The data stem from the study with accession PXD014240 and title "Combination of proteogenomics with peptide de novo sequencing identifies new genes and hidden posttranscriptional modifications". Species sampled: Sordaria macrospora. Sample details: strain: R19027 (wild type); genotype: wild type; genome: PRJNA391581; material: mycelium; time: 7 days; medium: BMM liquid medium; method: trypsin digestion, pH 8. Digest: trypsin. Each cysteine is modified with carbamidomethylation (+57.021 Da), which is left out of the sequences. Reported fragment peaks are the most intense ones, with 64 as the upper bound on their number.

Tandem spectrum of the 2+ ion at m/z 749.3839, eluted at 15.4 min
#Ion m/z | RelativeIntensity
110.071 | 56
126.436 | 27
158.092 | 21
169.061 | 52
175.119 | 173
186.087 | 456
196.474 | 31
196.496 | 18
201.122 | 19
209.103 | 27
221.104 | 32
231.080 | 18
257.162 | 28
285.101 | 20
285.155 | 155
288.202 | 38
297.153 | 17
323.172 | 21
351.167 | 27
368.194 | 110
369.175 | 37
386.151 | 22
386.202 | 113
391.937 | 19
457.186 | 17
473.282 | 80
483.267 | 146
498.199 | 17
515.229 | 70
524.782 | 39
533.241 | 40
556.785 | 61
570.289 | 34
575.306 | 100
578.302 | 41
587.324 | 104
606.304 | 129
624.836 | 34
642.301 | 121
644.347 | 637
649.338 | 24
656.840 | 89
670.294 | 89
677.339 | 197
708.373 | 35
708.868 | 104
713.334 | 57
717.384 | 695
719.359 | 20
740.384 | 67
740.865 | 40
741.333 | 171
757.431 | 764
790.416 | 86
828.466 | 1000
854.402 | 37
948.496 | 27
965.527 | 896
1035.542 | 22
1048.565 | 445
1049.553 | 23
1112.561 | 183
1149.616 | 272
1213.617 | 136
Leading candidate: ANVTM(ox)HALGNGQLR (confidence 0.99)
PTMs: oxidation on M5
Intensity explained: 90%
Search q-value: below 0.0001
Protein's organism: Sordaria macrospora
Observed mass: 1496.753 Da
Order not shown by the fragments: A1-N2, G11-Q12
Assignments:
immonium H 110.071
a2 158.092
b2-NH3 169.061
y1 175.119
b2 186.087
VT internal 201.122
HA internal 209.103
a3 257.162
M(ox)H internal 285.101
b3 285.155
y2 288.202
b4-H2O 368.194
b4-NH3 369.175
TM(ox)H internal 386.151
b4 386.202
TM(ox)HA internal 457.186
y4 473.282
y9^2+ 483.267
b5-H2O 515.229
y10-CH4SO^2+ 524.782
b5 533.241
y10^2+ 556.785
y5 587.324
a6 642.301
y6 644.347
y12^2+ 656.840
b6 670.294
b7-CH4SO 677.339
a7 713.334
precursor-CH4SO^2+ 717.384
precursor-H2O^2+ 740.384
precursor-NH3^2+ 740.865
b7 741.333
y7 757.431
b8-CH4SO 790.416
y8 828.466
y9-NH3 948.496
y9 965.527
y10-CH4SO 1048.565
y10 1112.561
y11-CH4SO 1149.616
y11 1213.617